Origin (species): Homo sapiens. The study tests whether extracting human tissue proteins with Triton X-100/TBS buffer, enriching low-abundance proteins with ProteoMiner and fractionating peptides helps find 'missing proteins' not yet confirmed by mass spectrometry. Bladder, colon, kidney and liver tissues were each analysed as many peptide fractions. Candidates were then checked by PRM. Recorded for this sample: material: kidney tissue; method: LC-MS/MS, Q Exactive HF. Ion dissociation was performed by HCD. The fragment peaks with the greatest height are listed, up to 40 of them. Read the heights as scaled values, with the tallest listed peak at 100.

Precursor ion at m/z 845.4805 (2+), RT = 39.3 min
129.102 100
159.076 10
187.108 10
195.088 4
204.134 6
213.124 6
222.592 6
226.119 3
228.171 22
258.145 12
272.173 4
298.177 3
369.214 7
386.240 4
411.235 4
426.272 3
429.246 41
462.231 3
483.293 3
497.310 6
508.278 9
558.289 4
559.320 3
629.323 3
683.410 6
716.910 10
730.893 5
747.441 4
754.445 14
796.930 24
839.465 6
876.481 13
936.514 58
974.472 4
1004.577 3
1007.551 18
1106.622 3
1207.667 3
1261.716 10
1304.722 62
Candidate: SAVKPTVAPPLAEPGAGK
Reliability: almost certain
Monoisotopic mass: 1688.9461 Da | Precursor mass error: +0.2 ppm
Peak identities: 129.102 is y1-H2O; 159.076 is b2; 187.108 is y2-NH3; 204.134 is y2; 226.119 is internal-PGA; 228.171 is internal-VK; 258.145 is b3; 298.177 is internal-PTV; 369.214 is b4-NH3; 386.240 is b4; 426.272 is internal-VKPT; 429.246 is y5; 483.293 is b5; 508.278 is internal-PPLAE; 558.289 is y6; 629.323 is y7; 683.410 is b7; 716.910 is y15 2+; 754.445 is b8; 839.465 is y9; 936.514 is y10; 1007.551 is y11; 1106.622 is y12; 1207.667 is y13; 1261.716 is b13; 1304.722 is y14